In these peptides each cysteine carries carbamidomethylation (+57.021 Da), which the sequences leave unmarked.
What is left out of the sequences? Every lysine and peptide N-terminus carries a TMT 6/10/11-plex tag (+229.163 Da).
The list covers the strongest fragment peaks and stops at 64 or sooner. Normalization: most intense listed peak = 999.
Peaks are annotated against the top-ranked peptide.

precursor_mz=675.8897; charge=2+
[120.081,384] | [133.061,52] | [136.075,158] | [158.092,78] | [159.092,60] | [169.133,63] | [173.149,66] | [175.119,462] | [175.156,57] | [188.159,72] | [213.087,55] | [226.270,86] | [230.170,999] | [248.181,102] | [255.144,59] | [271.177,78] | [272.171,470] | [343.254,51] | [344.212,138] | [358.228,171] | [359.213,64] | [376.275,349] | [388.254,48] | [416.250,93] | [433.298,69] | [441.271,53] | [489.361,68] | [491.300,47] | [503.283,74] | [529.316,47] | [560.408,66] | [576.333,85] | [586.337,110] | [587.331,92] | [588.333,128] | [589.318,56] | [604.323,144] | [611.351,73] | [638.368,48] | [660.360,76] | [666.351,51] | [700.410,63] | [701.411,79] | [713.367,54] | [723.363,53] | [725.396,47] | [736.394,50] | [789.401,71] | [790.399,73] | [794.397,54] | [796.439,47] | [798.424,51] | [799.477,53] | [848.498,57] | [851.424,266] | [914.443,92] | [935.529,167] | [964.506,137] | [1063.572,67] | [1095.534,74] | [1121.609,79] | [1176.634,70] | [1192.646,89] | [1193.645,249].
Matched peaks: 175.12 -> y1+ +R; 848.50 -> y8+; 935.53 -> y9+ +S; 416.25 -> b1+ +W; 503.28 -> b2+ +S; 666.35 -> b3+ +Y; 723.36 -> b4+ +G; 794.40 -> b5+ +A; 851.42 -> b6+ +G; 964.51 -> b7+ +I; 1063.57 -> b8+ +V; 158.09 -> y1-NH3+; 271.18 -> y2-NH3+; 388.25 -> a1+; 136.08 -> imm. Y; 159.09 -> imm. W; 230.17 -> tag ion
Best match: WSYGAGIVLR (confidence 99%)
Molecular formula: C61[13C]4H100N15[15N]O15
Explained intensity: 38%
Bonds covered: 9 of 9
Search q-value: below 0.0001
Organism: Homo sapiens
Order not shown by the fragments: none

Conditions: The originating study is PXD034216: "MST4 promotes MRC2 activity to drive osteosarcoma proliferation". Organism of origin: Homo sapiens. Sample details: strain: SaOS-2; material: osteosarcoma cells; tmt mix: MST4 overexpression and empty vector control, three replicates each. Digestion: trypsin. Instrument and fragmentation method: Orbitrap Fusion, HCD.